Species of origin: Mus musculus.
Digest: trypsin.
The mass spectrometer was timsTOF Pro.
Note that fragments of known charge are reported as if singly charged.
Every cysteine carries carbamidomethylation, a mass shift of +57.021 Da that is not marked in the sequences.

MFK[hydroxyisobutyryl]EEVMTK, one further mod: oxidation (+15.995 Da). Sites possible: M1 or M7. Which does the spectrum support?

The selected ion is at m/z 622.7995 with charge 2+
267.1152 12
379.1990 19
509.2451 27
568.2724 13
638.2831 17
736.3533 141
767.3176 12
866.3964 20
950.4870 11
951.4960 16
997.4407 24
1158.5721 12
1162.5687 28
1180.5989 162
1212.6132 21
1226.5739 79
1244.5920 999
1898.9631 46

The site is M1, that is, M[Oxidation]FK[hydroxyisobutyryl]EEVMTK. The site that agrees with b(3) at 509.2451, y(6) at 736.3533 and b(6) at 866.3964 is M1 and not M7.

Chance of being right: 90%
Annotation:
267.1152 a(2)
379.1990 y(3)
509.2451 b(3)
638.2831 b(4)
736.3533 y(6)
767.3176 b(5)
866.3964 b(6)
950.4870 y(7)
997.4407 b(7)
1244.5920 p